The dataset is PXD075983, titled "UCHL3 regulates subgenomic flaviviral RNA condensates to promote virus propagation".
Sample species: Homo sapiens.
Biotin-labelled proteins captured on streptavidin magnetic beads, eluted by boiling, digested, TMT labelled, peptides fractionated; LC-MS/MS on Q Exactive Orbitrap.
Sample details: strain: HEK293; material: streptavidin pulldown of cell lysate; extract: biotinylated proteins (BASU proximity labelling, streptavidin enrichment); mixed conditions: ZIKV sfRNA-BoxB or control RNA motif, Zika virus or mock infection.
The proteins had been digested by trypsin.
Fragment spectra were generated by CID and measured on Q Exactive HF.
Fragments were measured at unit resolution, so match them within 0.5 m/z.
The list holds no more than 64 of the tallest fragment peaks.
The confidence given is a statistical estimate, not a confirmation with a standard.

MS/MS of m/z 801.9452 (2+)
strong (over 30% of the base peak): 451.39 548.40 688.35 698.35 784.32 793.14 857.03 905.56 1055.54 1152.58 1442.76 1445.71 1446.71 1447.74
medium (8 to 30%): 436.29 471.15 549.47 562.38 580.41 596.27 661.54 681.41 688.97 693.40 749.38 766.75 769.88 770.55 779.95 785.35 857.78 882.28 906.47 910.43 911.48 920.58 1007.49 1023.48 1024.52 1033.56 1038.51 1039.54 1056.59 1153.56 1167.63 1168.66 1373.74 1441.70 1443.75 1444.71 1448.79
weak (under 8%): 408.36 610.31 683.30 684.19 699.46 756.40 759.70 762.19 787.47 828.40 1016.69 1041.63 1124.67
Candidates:
- (tmtpro)-MC(cam)SNLLEK(tmtpro) (confidence 99%)
Modifications: a TMTpro tag on the N-terminus, carbamidomethylation on C2 and a TMTpro tag on K8 | Precursor mass error: -0.5 ppm | Backbone bonds with an ion: 6 of 7 | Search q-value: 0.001 | Measured neutral mass: 1601.876 Da
Fragment matches:
451.39  y1
580.41  y2
693.40  y3
920.58  y5
1007.49  y6
1167.63  y7
436.29  b1
596.27  b2
683.30  b3
910.43  b5
1023.48  b6
1152.58  b7
562.38  y2-H2O
408.36  a1
1124.67  a7
793.14  prec-H2O²⁺
911.48  b5 13C
1024.52  b6 13C
1153.56  b7 13C
1168.66  y7 13C